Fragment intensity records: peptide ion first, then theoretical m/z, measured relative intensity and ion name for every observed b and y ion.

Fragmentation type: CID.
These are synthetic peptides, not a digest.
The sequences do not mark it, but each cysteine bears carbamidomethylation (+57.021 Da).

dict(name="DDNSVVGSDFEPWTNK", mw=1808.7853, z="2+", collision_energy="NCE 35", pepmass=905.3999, peak_list={261.156: (1, "y2"), 345.104: (2, "b3"), 362.203: (4, "y3"), 432.136: (3, "b4"), 531.205: (13, "b5"), 548.283: (3, "y4"), 630.273: (20, "b6"), 640.301: (2, "y11^2+"), 645.336: (100, "y5"), 687.294: (5, "b7"), 733.352: (6, "y13^2+"), 774.326: (19, "b8"), 774.378: (19, "y6"), 790.373: (3, "y14^2+"), 889.353: (7, "b9"), 921.446: (10, "y7"), 1036.422: (22, "b10"), 1036.473: (22, "y8"), 1123.505: (14, "y9"), 1165.464: (50, "b11"), 1180.527: (91, "y10"), 1262.517: (5, "b12"), 1279.595: (62, "y11"), 1378.664: (5, "y12"), 1448.596: (9, "b13"), 1465.696: (2, "y13"), 1549.644: (4, "b14"), 1663.687: (3, "b15")})

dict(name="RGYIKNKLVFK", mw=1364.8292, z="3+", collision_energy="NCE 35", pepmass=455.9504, peak_list={147.113: (6, "y1"), 189.100: (1, "b3^2+"), 197.128: (2, "y3^2+"), 214.130: (1, "b2"), 294.181: (11, "y2"), 309.690: (4, "b5^2+"), 317.718: (2, "y5^2+"), 366.711: (10, "b6^2+"), 374.739: (21, "y6^2+"), 377.193: (8, "b3"), 393.250: (8, "y3"), 430.759: (14, "b7^2+"), 438.787: (8, "y7^2+"), 487.301: (9, "b8^2+"), 490.277: (28, "b4"), 495.329: (2, "y8^2+"), 506.334: (16, "y4"), 536.835: (36, "b9^2+"), 605.371: (2, "y10^2+"), 610.369: (100, "b10^2+"), 618.372: (26, "b5"), 634.429: (11, "y5"), 732.415: (5, "b6"), 748.472: (17, "y6"), 860.510: (1, "b7"), 876.567: (1, "y7"), 973.594: (1, "b8"), 989.651: (1, "y8"), 1072.663: (1, "b9")})

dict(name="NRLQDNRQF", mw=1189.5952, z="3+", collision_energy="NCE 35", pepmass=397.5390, peak_list={136.079: (1, "b2^2+"), 166.086: (23, "y1"), 192.621: (1, "b3^2+"), 256.651: (34, "b4^2+"), 271.151: (18, "b2"), 294.145: (19, "y2"), 314.164: (17, "b5^2+"), 340.162: (15, "y5^2+"), 371.186: (15, "b6^2+"), 384.235: (17, "b3"), 404.191: (2, "y6^2+"), 449.236: (9, "b7^2+"), 450.246: (11, "y3"), 460.733: (21, "y7^2+"), 512.294: (8, "b4"), 513.265: (100, "b8^2+"), 538.783: (4, "y8^2+"), 564.289: (9, "y4"), 627.321: (3, "b5"), 679.316: (21, "y5"), 807.374: (1, "y6")})

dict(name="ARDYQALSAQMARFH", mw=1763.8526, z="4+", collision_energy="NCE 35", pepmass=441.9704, peak_list={152.076: (1, "y2^2+"), 156.077: (2, "y1"), 172.090: (1, "b3^2+"), 221.113: (1, "y5^3+"), 228.146: (1, "b2"), 230.127: (1, "y3^2+"), 263.799: (1, "y6^3+"), 287.478: (2, "y7^3+"), 303.145: (1, "y2"), 316.489: (5, "y8^3+"), 317.651: (31, "b5^2+"), 331.166: (3, "y5^2+"), 343.172: (3, "b3"), 353.169: (33, "b6^2+"), 354.183: (32, "y9^3+"), 377.862: (9, "y10^3+"), 395.195: (3, "y6^2+"), 409.711: (58, "b7^2+"), 420.549: (4, "y11^3+"), 430.713: (15, "y7^2+"), 453.227: (6, "b8^2+"), 459.246: (1, "y3"), 474.229: (100, "y8^2+"), 474.903: (70, "y12^3+"), 488.246: (1, "b13^3+"), 488.746: (4, "b9^2+"), 506.236: (6, "b4"), 513.245: (3, "y13^3+"), 530.771: (70, "y9^2+"), 565.279: (19, "y14^3+"), 566.290: (56, "y10^2+"), 618.296: (2, "b11^2+"), 630.319: (2, "y11^2+"), 634.294: (7, "b5"), 661.324: (7, "y5"), 705.331: (17, "b6"), 769.364: (1, "y13^2+"), 789.382: (1, "y6"), 805.399: (1, "b14^2+"), 818.416: (1, "b7"), 847.415: (1, "y14^2+"), 860.420: (1, "y7"), 905.448: (1, "b8"), 976.485: (1, "b9")})

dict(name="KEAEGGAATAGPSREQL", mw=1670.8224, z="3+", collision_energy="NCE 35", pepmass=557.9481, peak_list={258.127: (2, "b5^2+"), 258.145: (2, "b2"), 260.160: (4, "y2"), 322.156: (1, "b7^2+"), 329.182: (1, "b3"), 357.674: (2, "b8^2+"), 365.198: (70, "y6^2+"), 389.203: (4, "y3"), 393.709: (48, "y7^2+"), 408.198: (14, "b9^2+"), 429.227: (28, "y8^2+"), 443.717: (30, "b10^2+"), 458.225: (12, "b4"), 472.228: (64, "b11^2+"), 479.751: (10, "y9^2+"), 515.246: (7, "b5"), 515.270: (7, "y10^2+"), 520.754: (4, "b12^2+"), 564.270: (1, "b13^2+"), 572.267: (1, "b6"), 579.299: (2, "y12^2+"), 607.810: (1, "y13^2+"), 632.336: (4, "y5"), 642.321: (29, "b14^2+"), 643.305: (9, "b7"), 672.331: (1, "y14^2+"), 706.842: (34, "b15^2+"), 707.850: (7, "y15^2+"), 714.342: (12, "b8"), 729.389: (93, "y6"), 770.871: (100, "b16^2+"), 786.410: (65, "y7"), 815.389: (12, "b9"), 857.448: (8, "y8"), 886.427: (19, "b10"), 943.448: (20, "b11"), 958.495: (1, "y9"), 1029.532: (1, "y10")})

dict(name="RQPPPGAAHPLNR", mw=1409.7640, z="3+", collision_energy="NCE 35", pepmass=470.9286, peak_list={143.087: (1, "b2^2+"), 175.119: (2, "y1"), 191.614: (2, "b3^2+"), 240.140: (1, "b4^2+"), 250.153: (3, "y4^2+"), 285.167: (5, "b2"), 288.666: (1, "b5^2+"), 289.162: (1, "y2"), 317.177: (2, "b6^2+"), 318.682: (12, "y5^2+"), 352.696: (6, "b7^2+"), 354.201: (2, "y6^2+"), 382.220: (1, "b3"), 388.214: (5, "b8^2+"), 389.720: (1, "y7^2+"), 402.246: (3, "y3"), 418.230: (1, "y8^2+"), 456.744: (40, "b9^2+"), 466.757: (1, "y9^2+"), 479.272: (1, "b4"), 499.299: (100, "y4"), 505.270: (1, "b10^2+"), 515.283: (4, "y10^2+"), 561.812: (2, "b11^2+"), 563.809: (6, "y11^2+"), 576.325: (1, "b5"), 618.833: (10, "b12^2+"), 627.839: (3, "y12^2+"), 633.347: (5, "b6"), 636.358: (10, "y5"), 704.384: (9, "b7"), 707.395: (3, "y6"), 775.421: (43, "b8"), 778.432: (1, "y7"), 835.453: (2, "y8"), 912.480: (2, "b9"), 932.506: (1, "y9"), 1009.533: (1, "b10"), 1029.559: (1, "y10"), 1126.612: (1, "y11")})

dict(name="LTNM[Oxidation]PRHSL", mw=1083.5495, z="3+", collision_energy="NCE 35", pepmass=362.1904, peak_list={110.071: (1, "immonium H"), 132.102: (10, "y1"), 178.600: (1, "y3^2+"), 215.139: (11, "b2"), 219.134: (5, "y2"), 305.177: (3, "y5^2+"), 356.193: (100, "y3"), 378.695: (2, "y6^2+"), 433.719: (2, "b7^2+"), 435.716: (59, "y7^2+"), 476.217: (10, "b4"), 477.235: (12, "b8^2+"), 486.240: (68, "y8^2+"), 512.294: (1, "y4"), 609.347: (4, "y5"), 756.382: (1, "y6")})

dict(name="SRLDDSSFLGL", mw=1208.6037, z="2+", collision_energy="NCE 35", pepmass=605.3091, peak_list={189.123: (14, "y2"), 244.140: (1, "b2"), 302.207: (14, "y3"), 357.224: (2, "b3"), 449.276: (5, "y4"), 454.709: (13, "b8^2+"), 472.251: (4, "b4"), 511.251: (62, "b9^2+"), 536.308: (4, "y5"), 539.762: (100, "b10^2+"), 587.278: (25, "b5"), 623.340: (3, "y6"), 674.310: (4, "b6"), 738.367: (2, "y7"), 761.342: (9, "b7"), 853.394: (1, "y8"), 908.411: (47, "b8"), 966.478: (3, "y9"), 1021.495: (62, "b9"), 1078.516: (18, "b10")})

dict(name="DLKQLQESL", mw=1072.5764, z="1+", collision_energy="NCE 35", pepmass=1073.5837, peak_list={348.177: (1, "y3"), 357.213: (7, "b3"), 476.235: (4, "y4"), 485.272: (38, "b4"), 589.319: (5, "y5"), 598.356: (36, "b5"), 717.378: (19, "y6"), 726.414: (37, "b6"), 845.473: (60, "y7"), 855.457: (71, "b7"), 942.489: (63, "b8"), 958.557: (100, "y8")})

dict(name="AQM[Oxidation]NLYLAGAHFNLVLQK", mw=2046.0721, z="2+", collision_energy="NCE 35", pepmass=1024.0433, peak_list={347.138: (2, "b3"), 388.255: (14, "y3"), 461.181: (4, "b4"), 487.324: (13, "y4"), 535.311: (2, "y9^2+"), 563.822: (12, "y10^2+"), 574.265: (19, "b5"), 593.787: (3, "b11^2+"), 599.341: (5, "y11^2+"), 600.408: (4, "y5"), 655.883: (2, "y12^2+"), 667.322: (7, "b12^2+"), 714.451: (23, "y6"), 724.343: (10, "b13^2+"), 737.329: (11, "b6"), 737.414: (11, "y13^2+"), 780.885: (49, "b14^2+"), 793.956: (8, "y14^2+"), 830.419: (15, "b15^2+"), 850.413: (22, "b7"), 861.519: (28, "y7"), 886.961: (17, "b16^2+"), 921.450: (29, "b8"), 924.495: (30, "y16^2+"), 950.991: (29, "b17^2+"), 978.471: (19, "b9"), 988.525: (32, "y17^2+"), 998.578: (49, "y8"), 1049.508: (12, "b10"), 1069.615: (25, "y9"), 1126.637: (100, "y10"), 1186.567: (15, "b11"), 1197.674: (81, "y11"), 1310.758: (66, "y12"), 1333.636: (7, "b12"), 1447.679: (5, "b13"), 1473.821: (55, "y13"), 1560.763: (19, "b14"), 1586.905: (14, "y14"), 1659.831: (30, "b15"), 1700.948: (7, "y15"), 1772.915: (23, "b16"), 1847.984: (2, "y16"), 1900.974: (5, "b17")})

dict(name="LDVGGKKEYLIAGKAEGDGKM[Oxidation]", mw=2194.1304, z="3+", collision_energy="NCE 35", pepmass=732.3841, peak_list={229.118: (3, "b2"), 233.602: (1, "y4^2+"), 294.148: (2, "y2"), 328.187: (3, "b3"), 349.713: (1, "b7^2+"), 351.170: (17, "y3"), 385.208: (2, "b4"), 414.235: (1, "b8^2+"), 426.200: (2, "y8^2+"), 442.230: (2, "b5"), 454.711: (5, "y9^2+"), 466.197: (1, "y4"), 490.229: (9, "y10^2+"), 495.766: (3, "b9^2+"), 523.218: (11, "y5"), 546.771: (3, "y11^2+"), 552.308: (6, "b10^2+"), 570.325: (5, "b6"), 603.313: (2, "y12^2+"), 608.850: (7, "b11^2+"), 644.369: (9, "b12^2+"), 652.261: (9, "y6"), 672.880: (6, "b13^2+"), 684.845: (6, "y13^2+"), 698.420: (3, "b7"), 723.298: (18, "y7"), 736.927: (4, "b14^2+"), 749.366: (2, "y14^2+"), 772.446: (18, "b15^2+"), 813.414: (12, "y15^2+"), 827.462: (5, "b8"), 836.967: (36, "b16^2+"), 851.393: (4, "y8"), 865.478: (3, "b17^2+"), 877.461: (3, "y16^2+"), 905.972: (7, "y17^2+"), 908.414: (24, "y9"), 922.991: (100, "b18^2+"), 934.483: (23, "y18^2+"), 951.502: (18, "b19^2+"), 979.451: (20, "y10"), 984.017: (9, "y19^2+"), 990.525: (6, "b9"), 1015.549: (94, "b20^2+"), 1041.530: (3, "y20^2+"), 1092.535: (5, "y11"), 1103.609: (9, "b10"), 1205.620: (1, "y12"), 1216.694: (11, "b11"), 1287.731: (6, "b12"), 1344.752: (2, "b13"), 1368.683: (1, "y13"), 1472.847: (1, "b14"), 1672.927: (1, "b16")})

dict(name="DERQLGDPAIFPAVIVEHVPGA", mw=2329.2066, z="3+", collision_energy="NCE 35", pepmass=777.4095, peak_list={244.129: (5, "y3"), 245.077: (1, "b2"), 265.122: (1, "b4^2+"), 305.153: (1, "y6^2+"), 343.198: (2, "y4"), 350.175: (1, "b6^2+"), 401.178: (1, "b3"), 411.229: (1, "y8^2+"), 456.215: (1, "b8^2+"), 480.257: (3, "y5"), 491.733: (1, "b9^2+"), 496.282: (1, "y10^2+"), 529.237: (1, "b4"), 544.809: (4, "y11^2+"), 548.275: (6, "b10^2+"), 609.299: (3, "y6"), 618.343: (6, "y12^2+"), 621.809: (8, "b11^2+"), 642.321: (3, "b5"), 670.336: (3, "b12^2+"), 674.885: (1, "y13^2+"), 699.342: (3, "b6"), 705.854: (4, "b13^2+"), 708.367: (5, "y7"), 710.403: (3, "y14^2+"), 755.388: (12, "b14^2+"), 811.930: (8, "b15^2+"), 814.369: (4, "b7"), 816.443: (1, "y16^2+"), 821.452: (4, "y8"), 844.954: (1, "y17^2+"), 861.465: (5, "b16^2+"), 901.496: (1, "y18^2+"), 911.422: (2, "b8"), 920.520: (2, "y9"), 925.986: (9, "b17^2+"), 965.525: (1, "y19^2+"), 982.459: (2, "b9"), 991.557: (2, "y10"), 994.515: (10, "b18^2+"), 1044.050: (100, "b19^2+"), 1088.610: (7, "y11"), 1092.576: (1, "b20^2+"), 1095.543: (4, "b10"), 1121.087: (2, "b21^2+"), 1235.678: (2, "y12"), 1242.611: (4, "b11"), 1339.664: (1, "b12"), 1348.762: (1, "y13"), 1410.701: (1, "b13"), 1419.799: (1, "y14"), 1509.770: (1, "b14"), 1516.852: (1, "y15"), 1631.879: (1, "y16"), 1721.922: (1, "b16")})